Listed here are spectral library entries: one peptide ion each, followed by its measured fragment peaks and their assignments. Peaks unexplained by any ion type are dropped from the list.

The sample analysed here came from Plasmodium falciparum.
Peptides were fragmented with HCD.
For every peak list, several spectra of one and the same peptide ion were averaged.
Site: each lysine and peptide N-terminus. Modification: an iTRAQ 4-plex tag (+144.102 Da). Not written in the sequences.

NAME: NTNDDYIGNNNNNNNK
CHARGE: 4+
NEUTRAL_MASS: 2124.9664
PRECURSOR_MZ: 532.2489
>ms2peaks
    136.075, 808 imm Y
    145.109, 146 tag ion
    172.072, 57 int. GN
    229.093, 102 int. NN
    230.077, 56 int. ND
    259.151, 108 b1
    291.217, 507 y1
    388.229, 92 y2-NH3
    405.260, 238 y2
    474.241, 78 b3
    502.270, 77 y3-NH3
    519.302, 169 y3
    589.271, 237 b4
    616.319, 76 y4-NH3
    633.344, 89 y4
    704.301, 999 b5
    730.358, 54 y5-NH3
    747.380, 72 y5
    839.366, 124 a6
    861.421, 61 y6
    867.364, 315 b6
Match probability: 0.99

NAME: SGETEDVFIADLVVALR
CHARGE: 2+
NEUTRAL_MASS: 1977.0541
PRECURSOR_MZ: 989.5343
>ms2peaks
    145.108, 246 tag ion
    158.092, 97 y1-NH3
    175.119, 523 y1
    201.123, 104 int. DL-CO
    204.146, 116 a1
    229.118, 69 int. DL
    232.141, 203 b1
    271.176, 77 y2-NH3
    288.203, 78 y2
    300.155, 101 int. IAD
    359.240, 127 y3
    390.210, 225 a3
    418.205, 529 b3
    458.308, 99 y4
    501.242, 160 b4-H2O
    519.253, 140 b4
    557.376, 73 y5
    630.285, 79 b5-H2O
    648.296, 201 b5
    670.461, 805 y6
    745.312, 109 b6-H2O
    763.322, 999 b6
    785.488, 117 y7
    856.524, 272 y8
    862.390, 363 b7
    969.609, 207 y9
    1009.458, 238 b8
    1116.677, 377 y10
    1215.745, 306 y11
    1308.606, 84 b11
    1330.771, 164 y12
    1459.812, 86 y13
Match probability: 0.99

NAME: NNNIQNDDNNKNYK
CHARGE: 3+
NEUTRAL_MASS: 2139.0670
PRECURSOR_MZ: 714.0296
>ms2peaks
    145.109, 211 tag ion
    229.094, 290 int. NN
    231.157, 63 a1
    259.153, 254 b1
    291.216, 354 y1
    373.196, 152 b2
    420.764, 111 y4++
    454.280, 222 y2
    459.245, 113 a3
    477.785, 124 y5++
    487.240, 590 b3
    526.295, 81 y6-NH3++
    534.807, 662 y6++
    551.296, 55 y3-NH3
    568.323, 233 y3
    572.330, 146 a4
    583.809, 55 y7-NH3++
    592.321, 399 y7++
    600.324, 317 b4
    649.834, 77 y8++
    706.855, 132 y9++
    708.025, 318 p-H2O+++
    708.358, 999 p-NH3+++
    728.383, 148 b5
    761.877, 94 y10-H2O++
    762.375, 229 y10-NH3++
    770.886, 182 y10++
    818.916, 60 y11-NH3++
    827.432, 132 y11++
    840.526, 75 y4
    884.450, 106 y12++
    932.961, 99 y13-NH3++
    941.471, 132 y13++
    941.971, 179 y13++ isotope
    957.453, 122 b7
    1068.605, 67 y6
    1183.632, 60 y7
Match probability: 0.99